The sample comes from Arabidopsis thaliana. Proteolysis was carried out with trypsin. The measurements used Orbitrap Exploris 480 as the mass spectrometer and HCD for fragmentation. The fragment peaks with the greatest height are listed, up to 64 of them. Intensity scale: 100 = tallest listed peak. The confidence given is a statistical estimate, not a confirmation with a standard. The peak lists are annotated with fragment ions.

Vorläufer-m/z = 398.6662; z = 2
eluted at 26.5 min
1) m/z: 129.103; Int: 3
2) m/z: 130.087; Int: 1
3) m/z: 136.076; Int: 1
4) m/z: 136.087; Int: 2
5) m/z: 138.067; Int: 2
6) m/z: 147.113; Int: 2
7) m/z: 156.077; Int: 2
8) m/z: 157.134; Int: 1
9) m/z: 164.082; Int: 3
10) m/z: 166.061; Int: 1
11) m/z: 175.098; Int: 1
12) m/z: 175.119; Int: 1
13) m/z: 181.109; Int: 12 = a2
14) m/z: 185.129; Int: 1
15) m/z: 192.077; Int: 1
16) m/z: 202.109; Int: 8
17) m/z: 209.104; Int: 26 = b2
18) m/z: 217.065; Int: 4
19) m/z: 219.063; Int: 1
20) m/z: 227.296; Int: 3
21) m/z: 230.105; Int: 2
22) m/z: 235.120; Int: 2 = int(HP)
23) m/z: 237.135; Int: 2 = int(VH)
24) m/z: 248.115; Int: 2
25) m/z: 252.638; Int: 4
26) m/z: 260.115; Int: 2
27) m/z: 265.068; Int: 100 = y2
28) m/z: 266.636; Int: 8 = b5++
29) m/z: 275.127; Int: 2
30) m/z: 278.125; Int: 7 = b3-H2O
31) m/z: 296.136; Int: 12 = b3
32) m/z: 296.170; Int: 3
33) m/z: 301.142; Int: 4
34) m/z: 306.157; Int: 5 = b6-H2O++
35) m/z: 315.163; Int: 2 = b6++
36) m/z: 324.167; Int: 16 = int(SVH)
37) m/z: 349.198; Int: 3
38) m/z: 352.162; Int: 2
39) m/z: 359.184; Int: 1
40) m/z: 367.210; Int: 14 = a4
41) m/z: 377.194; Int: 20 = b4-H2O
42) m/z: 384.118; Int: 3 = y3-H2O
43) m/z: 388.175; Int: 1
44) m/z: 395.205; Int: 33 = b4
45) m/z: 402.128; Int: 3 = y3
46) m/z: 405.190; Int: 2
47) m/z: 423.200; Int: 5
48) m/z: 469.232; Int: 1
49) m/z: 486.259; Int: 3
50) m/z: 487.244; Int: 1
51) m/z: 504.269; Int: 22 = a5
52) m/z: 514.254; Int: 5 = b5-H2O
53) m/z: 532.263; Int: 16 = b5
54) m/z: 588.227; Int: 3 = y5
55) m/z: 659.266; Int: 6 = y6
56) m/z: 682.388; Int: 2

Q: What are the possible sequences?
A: HASVHPC(+45.99), confident

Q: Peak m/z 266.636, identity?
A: m/z 266.636 is due to b5++, that is, the first 5 residues (HASVH), charge 2+.